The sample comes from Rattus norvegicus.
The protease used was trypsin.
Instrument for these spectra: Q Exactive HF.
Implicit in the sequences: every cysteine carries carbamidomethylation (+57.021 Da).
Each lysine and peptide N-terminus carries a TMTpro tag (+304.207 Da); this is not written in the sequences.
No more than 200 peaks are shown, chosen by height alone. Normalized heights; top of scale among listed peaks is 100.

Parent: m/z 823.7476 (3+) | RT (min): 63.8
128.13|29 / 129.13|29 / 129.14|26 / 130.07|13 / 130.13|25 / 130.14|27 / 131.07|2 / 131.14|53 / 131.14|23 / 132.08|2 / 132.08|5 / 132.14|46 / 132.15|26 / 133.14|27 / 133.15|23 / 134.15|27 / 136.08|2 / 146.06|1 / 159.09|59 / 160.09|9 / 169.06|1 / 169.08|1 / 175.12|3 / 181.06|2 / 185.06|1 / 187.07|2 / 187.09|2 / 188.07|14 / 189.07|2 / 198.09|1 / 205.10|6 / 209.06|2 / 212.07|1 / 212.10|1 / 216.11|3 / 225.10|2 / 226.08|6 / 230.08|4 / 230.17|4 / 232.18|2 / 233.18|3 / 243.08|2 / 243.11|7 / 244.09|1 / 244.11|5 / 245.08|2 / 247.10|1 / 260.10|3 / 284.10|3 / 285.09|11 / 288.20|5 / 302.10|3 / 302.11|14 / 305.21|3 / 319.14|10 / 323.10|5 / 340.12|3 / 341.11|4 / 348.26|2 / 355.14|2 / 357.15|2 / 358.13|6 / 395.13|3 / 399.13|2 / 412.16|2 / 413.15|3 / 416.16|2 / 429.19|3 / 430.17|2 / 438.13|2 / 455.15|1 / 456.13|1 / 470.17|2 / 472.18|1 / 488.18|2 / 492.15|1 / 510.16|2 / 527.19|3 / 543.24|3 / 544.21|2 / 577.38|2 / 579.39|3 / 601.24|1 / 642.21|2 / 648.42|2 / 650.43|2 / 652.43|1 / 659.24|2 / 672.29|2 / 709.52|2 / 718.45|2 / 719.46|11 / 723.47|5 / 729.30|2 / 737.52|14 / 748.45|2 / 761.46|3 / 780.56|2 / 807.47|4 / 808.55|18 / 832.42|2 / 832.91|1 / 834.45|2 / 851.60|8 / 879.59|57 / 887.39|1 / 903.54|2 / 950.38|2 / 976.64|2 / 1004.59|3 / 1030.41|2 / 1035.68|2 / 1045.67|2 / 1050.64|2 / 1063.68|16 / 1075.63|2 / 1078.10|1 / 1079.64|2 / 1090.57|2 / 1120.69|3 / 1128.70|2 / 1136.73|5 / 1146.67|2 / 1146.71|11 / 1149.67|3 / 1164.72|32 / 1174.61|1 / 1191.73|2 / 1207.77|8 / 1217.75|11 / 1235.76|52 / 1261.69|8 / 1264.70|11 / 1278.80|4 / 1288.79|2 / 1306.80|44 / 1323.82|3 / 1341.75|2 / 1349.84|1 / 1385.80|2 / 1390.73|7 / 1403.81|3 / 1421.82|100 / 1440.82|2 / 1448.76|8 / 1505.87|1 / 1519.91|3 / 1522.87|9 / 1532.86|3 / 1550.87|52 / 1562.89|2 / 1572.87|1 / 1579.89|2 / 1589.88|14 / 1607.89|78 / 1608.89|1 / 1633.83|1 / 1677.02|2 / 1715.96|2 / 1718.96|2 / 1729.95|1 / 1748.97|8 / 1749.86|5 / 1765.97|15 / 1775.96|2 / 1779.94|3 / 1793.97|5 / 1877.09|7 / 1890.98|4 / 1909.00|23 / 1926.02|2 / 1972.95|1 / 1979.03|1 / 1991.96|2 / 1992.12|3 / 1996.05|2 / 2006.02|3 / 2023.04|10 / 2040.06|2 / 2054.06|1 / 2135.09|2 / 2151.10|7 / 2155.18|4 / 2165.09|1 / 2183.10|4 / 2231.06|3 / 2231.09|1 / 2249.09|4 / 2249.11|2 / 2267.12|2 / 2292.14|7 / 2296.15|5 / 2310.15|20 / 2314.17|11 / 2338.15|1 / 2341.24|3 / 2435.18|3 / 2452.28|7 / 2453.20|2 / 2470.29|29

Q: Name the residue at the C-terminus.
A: Residue: tryptophan (W).

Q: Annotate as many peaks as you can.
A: y1 +W at 205.10, y2 +N at 319.14, b1 +K at 737.52, b2 +A at 808.55, b3 +A at 879.59, b4 +P at 976.64, b5 +S at 1063.68, b6 +T at 1164.72, b7 +A at 1235.76, b8 +A at 1306.80, b9 +D at 1421.82, b10 +E at 1550.87, b11 +G at 1607.89, b12 +W at 1793.97, b13 +D at 1909.00, b14 +N at 2023.04, b15 +Q at 2151.10, y1-H2O at 187.09, y2-NH3 at 302.11, y3-H2O at 429.19, y3-NH3 at 430.17, y4-NH3 at 544.21, y5-NH3 at 659.24, b5-H2O at 1045.67, b6-H2O at 1146.71, b7-H2O at 1217.75, b8-H2O at 1288.79, b9-H2O at 1403.81, b10-H2O at 1532.86, b11-H2O at 1589.88, b12-H2O at 1775.96, b13-H2O at 1890.98, b14-NH3 at 2006.02, a1 at 709.52, a2 at 780.56, a3 at 851.60, a5 at 1035.68, a6 at 1136.73, a7 at 1207.77, a8 at 1278.80, a10 at 1522.87, a11 at 1579.89, a12 at 1765.97, internal AD at 187.07, internal GW-CO at 216.11, internal DN at 230.08, internal NQ at 243.11, internal GW at 244.11, internal DE at 245.08, internal DEG at 302.10, internal NQN at 357.15, internal DNQ at 358.13, internal WDN at 416.16, internal DNQN at 472.18, internal DEGW at 488.18, internal PSTAAD at 543.24, immonium W at 159.09, cleaved tag at 305.21, tag reporter at 128.13, tag reporter at 129.13, tag reporter at 129.14, tag reporter at 130.13, tag reporter at 130.14, tag reporter at 131.14, tag reporter at 131.14, tag reporter at 132.14, tag reporter at 132.15, tag reporter at 133.14, tag reporter at 133.15, tag reporter at 134.15, immonium W isotope at 160.09, b11 isotope at 1608.89

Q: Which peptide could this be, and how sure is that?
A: KAAPSTAADEGWDNQNW 99%